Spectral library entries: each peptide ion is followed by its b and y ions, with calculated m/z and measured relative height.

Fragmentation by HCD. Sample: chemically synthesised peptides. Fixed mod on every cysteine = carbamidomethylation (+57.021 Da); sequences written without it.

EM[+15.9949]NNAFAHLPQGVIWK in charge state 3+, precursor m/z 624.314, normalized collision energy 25
147.1128 : 7 <y1>;
273.1759 : 1 <y4++>;
277.0853 : 13 <b2>;
333.1921 : 19 <y2>;
391.1282 : 2 <b3>;
414.2423 : 40 <y7++>;
446.2762 : 10 <y3>;
466.1900 : 22 <b8++>;
470.7844 : 8 <y8++>;
505.1711 : 1 <b4>;
522.7320 : 13 <b9++>;
539.3138 : 30 <y9++>;
545.3446 : 2 <y4>;
574.8324 : 71 <y10++>;
576.2083 : 3 <b5>;
602.3661 : 18 <y5>;
635.2877 : 1 <b11++>;
648.3666 : 100 <y11++>;
663.7984 : 2 <b12++>;
683.8851 : 76 <y12++>;
713.3326 : 3 <b13++>;
723.2767 : 1 <b6>;
730.4246 : 8 <y6>;
740.9066 : 32 <y13++>;
769.8746 : 1 <b14++>;
794.3138 : 2 <b7>;
797.9281 : 83 <y14++>;
827.4774 : 91 <y7>;
862.9143 : 1 <b15++>;
871.4458 : 1 <y15++>;
931.3727 : 2 <b8>;
940.5615 : 12 <y8>;
1044.4568 : 1 <b9>;
1077.6204 : 3 <y9>;
1148.6575 : 2 <y10>;
1295.7260 : 1 <y11>

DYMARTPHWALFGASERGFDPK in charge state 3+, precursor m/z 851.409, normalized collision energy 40
147.1128 : 84 <y1>;
244.1656 : 100 <y2>;
279.0975 : 26 <b2>;
410.1380 : 11 <b3>;
486.7214 : 53 <b8++>;
563.2824 : 12 <y5>;
579.7611 : 24 <b9++>;
615.2797 : 37 <b10++>;
637.2762 : 15 <b5>;
671.8217 : 4 <b11++>;
738.3239 : 27 <b6>;
835.3767 : 7 <b7>;
972.4356 : 61 <b8>;
1063.5167 : 8 <y10>;
1097.5179 : 11 <b19++>;
1155.0315 : 16 <b20++>;
1210.5851 : 6 <y11>;
1323.6692 : 5 <y12>;
1394.7063 : 4 <y13>

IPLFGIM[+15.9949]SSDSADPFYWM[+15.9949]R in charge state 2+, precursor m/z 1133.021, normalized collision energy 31
175.1190 : 11 <y1>;
211.1441 : 34 <b2>;
322.1544 : 8 <y2>;
324.2282 : 17 <b3>;
471.2966 : 14 <b4>;
508.2337 : 23 <y3>;
528.3181 : 31 <b5>;
641.4021 : 15 <b6>;
671.2970 : 11 <y4>;
788.4375 : 9 <b7>;
875.4695 : 2 <b8>;
915.4182 : 100 <y6>;
971.4109 : 6 <y16++>;
1030.4451 : 13 <y7>;
1076.4794 : 16 <y18++>;
1077.5286 : 9 <b10>;
1188.5143 : 14 <y9>;
1303.5413 : 5 <y10>;
1350.6246 : 18 <b13>;
1477.6052 : 12 <y12>;
1624.6406 : 5 <y13>;
1794.7462 : 3 <y15>

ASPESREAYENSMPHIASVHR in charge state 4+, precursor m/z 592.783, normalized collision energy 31
159.0764 : 24 <b2>;
175.1190 : 13 <y1>;
312.1779 : 3 <y2>;
341.7034 : 3 <y6++>;
410.2328 : 6 <y7++>;
458.7592 : 35 <y8++>;
498.2783 : 9 <y4>;
514.2490 : 3 <y13+++>;
567.7955 : 6 <y10++>;
569.3154 : 31 <y5>;
624.8170 : 13 <y11++>;
661.9866 : 30 <y17+++>;
682.3995 : 18 <y6>;
689.3383 : 19 <y12++>;
705.0009 : 37 <y18+++>;
732.0043 : 11 <b20+++>;
737.3517 : 100 <y19+++>;
757.3475 : 4 <b7>;
819.4584 : 4 <y7>;
916.5112 : 18 <y8>

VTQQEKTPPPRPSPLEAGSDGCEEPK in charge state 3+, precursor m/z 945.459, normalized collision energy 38
147.1128 : 20 <y1>;
201.1234 : 5 <b2>;
244.1656 : 100 <y2>;
329.1819 : 8 <b3>;
373.2082 : 3 <y3>;
457.2405 : 9 <b4>;
502.2508 : 3 <y4>;
586.2831 : 8 <b5>;
714.3781 : 3 <b6>;
719.3029 : 20 <y6>;
815.4258 : 13 <b7>;
893.4783 : 4 <b16++>;
913.4229 : 4 <y17++>;
961.9493 : 10 <y18++>;
978.3833 : 5 <y9>;
1010.4756 : 39 <y19++>;
1049.4204 : 3 <y10>;
1060.9995 : 9 <y20++>;
1125.0470 : 3 <y21++>

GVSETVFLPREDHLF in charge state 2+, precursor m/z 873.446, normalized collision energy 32
157.0972 : 18 <b2>;
166.0863 : 3 <y1>;
244.1292 : 18 <b3>;
279.1703 : 10 <y2>;
373.1718 : 7 <b4>;
416.2292 : 5 <y3>;
474.2195 : 15 <b5>;
573.2878 : 8 <b6>;
587.3062 : 5 <y9++>;
660.2988 : 3 <y5>;
687.3643 : 6 <y11++>;
720.3563 : 26 <b7>;
734.3650 : 22 <b13++>;
790.9070 : 7 <b14++>;
795.4016 : 6 <y13++>;
816.3999 : 4 <y6>;
833.4404 : 3 <b8>;
913.4526 : 100 <y7>;
1026.5367 : 48 <y8>;
1173.6051 : 100 <y9>;
1272.6736 : 37 <y10>;
1330.6637 : 20 <b12>;
1373.7212 : 29 <y11>;
1467.7227 : 7 <b13>;
1502.7638 : 5 <y12>;
1589.7958 : 8 <y13>

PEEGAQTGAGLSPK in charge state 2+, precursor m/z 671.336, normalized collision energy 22
227.1026 : 98 <b2>;
244.1656 : 75 <y2>;
331.1976 : 30 <y3>;
356.1452 : 67 <b3>;
484.2038 : 22 <b5>;
501.3031 : 41 <y5>;
612.2624 : 30 <b6>;
629.3617 : 36 <y7>;
730.4094 : 56 <y8>;
858.4680 : 38 <y9>;
986.5266 : 79 <y11>;
1098.5062 : 35 <b12>;
1115.5691 : 100 <y12>

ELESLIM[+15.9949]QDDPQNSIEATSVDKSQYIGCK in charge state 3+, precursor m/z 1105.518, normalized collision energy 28
147.1128 : 12 <y1>;
243.1339 : 51 <b2>;
307.1435 : 17 <y2>;
364.1649 : 80 <y3>;
372.1765 : 23 <b3>;
459.2086 : 23 <b4>;
477.2490 : 31 <y4>;
492.2526 : 5 <y8++>;
572.2926 : 38 <b5>;
640.3123 : 24 <y5>;
642.8163 : 5 <y11++>;
685.3767 : 19 <b6>;
693.3401 : 11 <y12++>;
728.8586 : 8 <y13++>;
768.3709 : 5 <y6>;
793.3799 : 12 <y14++>;
832.4121 : 6 <b7>;
849.9220 : 5 <y15++>;
855.4029 : 23 <y7>;
893.4380 : 9 <y16++>;
950.4595 : 8 <y17++>;
960.4706 : 7 <b8>;
983.4979 : 26 <y8>;
1014.4888 : 6 <y18++>;
1063.0151 : 100 <y19++>;
1075.4976 : 6 <b9>;
1098.5248 : 30 <y9>;
1120.5286 : 23 <y20++>;
1178.0421 : 20 <y21++>;
1197.5933 : 7 <y10>;
1242.0714 : 11 <y22++>;
1284.6252 : 42 <y11>;
1315.5891 : 24 <y23++>;
1372.1311 : 12 <y24++>;
1385.6730 : 15 <y12>;
1456.7101 : 21 <y13>;
1585.7527 : 16 <y14>;
1698.8367 : 4 <y15>;
1785.8688 : 8 <y16>

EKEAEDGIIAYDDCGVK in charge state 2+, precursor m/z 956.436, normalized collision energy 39
147.1128 : 26 <y1>;
246.1812 : 13 <y2>;
258.1448 : 35 <b2>;
303.2027 : 25 <y3>;
387.1874 : 53 <b3>;
458.2245 : 24 <b4>;
463.2333 : 100 <y4>;
578.2603 : 48 <y5>;
587.2672 : 10 <b5>;
693.2872 : 36 <y6>;
759.3156 : 2 <b7>;
856.3505 : 35 <y7>;
872.3996 : 7 <b8>;
927.3876 : 49 <y8>;
1040.4717 : 36 <y9>;
1210.5773 : 14 <y11>;
1325.6042 : 6 <y12>;
1454.6467 : 3 <y13>

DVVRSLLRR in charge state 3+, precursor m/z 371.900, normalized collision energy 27
166.1137 : 4 <y2++>;
175.1190 : 98 <y1>;
215.1026 : 47 <b2>;
222.6557 : 7 <y3++>;
279.1977 : 7 <y4++>;
322.7137 : 30 <y5++>;
331.2201 : 12 <y2>;
400.7643 : 9 <y6++>;
444.3041 : 12 <y3>;
450.2985 : 100 <y7++>;
470.2903 : 64 <b8++>;
499.8327 : 7 <y8++>;
557.3042 : 13 <b5>;
557.3882 : 10 <y4>;
644.4202 : 22 <y5>;
670.3882 : 14 <b6>;
783.4723 : 10 <b7>;
800.5213 : 11 <y6>

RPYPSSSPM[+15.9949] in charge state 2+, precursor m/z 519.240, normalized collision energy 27
166.0532 : 6 <y1>;
254.1611 : 8 <b2>;
263.1060 : 100 <y2>;
301.1583 : 1 <b5++>;
350.1380 : 7 <y3>;
388.1903 : 1 <b7++>;
417.2245 : 8 <b3>;
436.7167 : 1 <b8++>;
437.1701 : 1 <y4>;
514.2772 : 1 <b4>;
524.2021 : 1 <y5>;
601.3093 : 12 <b5>;
621.2549 : 4 <y6>;
688.3413 : 8 <b6>;
775.3734 : 94 <b7>;
784.3182 : 3 <y7>